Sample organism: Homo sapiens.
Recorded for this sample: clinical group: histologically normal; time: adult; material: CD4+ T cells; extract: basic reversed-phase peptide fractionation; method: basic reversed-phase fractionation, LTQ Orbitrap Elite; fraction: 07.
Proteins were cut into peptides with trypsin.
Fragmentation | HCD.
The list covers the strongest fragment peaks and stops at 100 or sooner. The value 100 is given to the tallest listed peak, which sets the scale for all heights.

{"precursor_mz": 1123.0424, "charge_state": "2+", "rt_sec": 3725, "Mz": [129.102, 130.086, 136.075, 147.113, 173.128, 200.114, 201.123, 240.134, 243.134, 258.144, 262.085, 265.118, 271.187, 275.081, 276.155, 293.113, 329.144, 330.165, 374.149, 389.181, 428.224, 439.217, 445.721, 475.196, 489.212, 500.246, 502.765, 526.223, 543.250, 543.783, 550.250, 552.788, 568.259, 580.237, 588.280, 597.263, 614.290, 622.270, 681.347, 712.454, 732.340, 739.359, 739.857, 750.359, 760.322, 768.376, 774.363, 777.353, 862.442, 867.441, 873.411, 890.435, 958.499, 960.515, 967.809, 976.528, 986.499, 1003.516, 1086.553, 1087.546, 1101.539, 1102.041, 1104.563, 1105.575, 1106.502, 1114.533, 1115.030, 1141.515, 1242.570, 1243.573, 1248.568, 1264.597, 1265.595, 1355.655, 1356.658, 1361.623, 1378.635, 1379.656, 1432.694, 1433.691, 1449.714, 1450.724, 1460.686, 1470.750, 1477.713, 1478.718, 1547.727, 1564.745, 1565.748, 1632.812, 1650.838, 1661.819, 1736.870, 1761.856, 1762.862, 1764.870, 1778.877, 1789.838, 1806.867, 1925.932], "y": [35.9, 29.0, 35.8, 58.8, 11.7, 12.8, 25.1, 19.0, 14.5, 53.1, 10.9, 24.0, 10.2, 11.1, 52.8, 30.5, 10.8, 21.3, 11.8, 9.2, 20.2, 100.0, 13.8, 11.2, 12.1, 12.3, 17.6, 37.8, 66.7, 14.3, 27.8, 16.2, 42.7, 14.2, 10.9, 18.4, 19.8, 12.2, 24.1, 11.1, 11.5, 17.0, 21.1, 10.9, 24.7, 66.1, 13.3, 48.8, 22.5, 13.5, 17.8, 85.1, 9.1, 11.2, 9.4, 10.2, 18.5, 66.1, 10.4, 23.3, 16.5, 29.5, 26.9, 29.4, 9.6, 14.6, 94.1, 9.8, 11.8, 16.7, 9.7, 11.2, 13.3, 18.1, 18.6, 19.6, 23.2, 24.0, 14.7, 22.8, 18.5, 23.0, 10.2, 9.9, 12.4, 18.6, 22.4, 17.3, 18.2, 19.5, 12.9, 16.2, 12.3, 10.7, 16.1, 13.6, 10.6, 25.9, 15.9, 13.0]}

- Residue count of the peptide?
  Residue count: 18.

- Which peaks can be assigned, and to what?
  147.113 -> y(1) +K; 276.155 -> y(2) +E; 439.217 -> y(3) +Y; 568.259 -> y(4) +E; 681.347 -> y(5) +L; 768.376 -> y(6) +S; 867.441 -> y(7) +V; 1141.515 -> y(9) +C(cam)N; 1242.570 -> y(10) +T; 1355.655 -> y(11) +L; 200.114 -> b(1) +(carb)-R; 428.224 -> b(3) +VE; 543.250 -> b(4) +D; 614.290 -> b(5) +A; 777.353 -> b(6) +Y; 890.435 -> b(7) +I; 1003.516 -> b(8) +L; 1104.563 -> b(9) +T; 552.788 -> b(9)^2; 1264.597 -> b(10) +C(cam); 1378.635 -> b(11) +N; 1477.713 -> b(12) +V; 739.359 -> b(12)^2; 1564.745 -> b(13) +S; 1806.867 -> b(15) +LE; 129.102 -> y(1)-H2O; 130.086 -> y(1)-NH3; 258.144 -> y(2)-H2O; 550.250 -> y(4)-H2O; 750.359 -> y(6)-H2O; 1450.724 -> y(12)-H2O; 526.223 -> b(4)-NH3; 597.263 -> b(5)-NH3; 760.322 -> b(6)-NH3; 873.411 -> b(7)-NH3; 986.499 -> b(8)-NH3; 1086.553 -> b(9)-H2O; 1087.546 -> b(9)-NH3; 543.783 -> b(9)-H2O^2; 1361.623 -> b(11)-NH3; 1460.686 -> b(12)-NH3; 1547.727 -> b(13)-NH3; 774.363 -> b(13)-NH3^2; 1789.838 -> b(15)-NH3; 271.187 -> a(2); 862.442 -> a(7); 1449.714 -> a(12); 1778.877 -> a(15); 1114.533 -> precursor-NH3^2; 173.128 -> SL-CO internal; 201.123 -> SL internal; 243.134 -> LE internal; 262.085 -> TC(cam) internal; 265.118 -> EY-CO internal; 275.081 -> C(cam)N internal; 293.113 -> EY internal; 330.165 -> SLE internal; 374.149 -> C(cam)NV internal; 475.196 -> TC(cam)NV internal; 489.212 -> LTC(cam)N internal; 136.075 -> imm(Y); 739.857 -> b(12)^2 iso1; 1105.575 -> b(9) iso1; 1243.573 -> y(10) iso1; 1265.595 -> b(10) iso1; 1356.658 -> y(11) iso1; 1478.718 -> b(12) iso1; 1565.748 -> b(13) iso1

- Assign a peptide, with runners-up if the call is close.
  (carb)-RVEDAYILTC(cam)NVSLEYEK (0.99)

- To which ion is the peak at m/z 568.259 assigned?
  That peak, m/z 568.259, is y(4): the last 4 residues (EYEK), charge 1+.

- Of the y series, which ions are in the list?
  y1, y2, y3, y4, y5, y6, y7, y9, y10 and y11.

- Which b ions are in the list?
  b1, b3, b4, b5, b6, b7, b8, b9, b10, b11, b12, b13 and b15.

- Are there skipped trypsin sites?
  Count: 1. Location: after R1.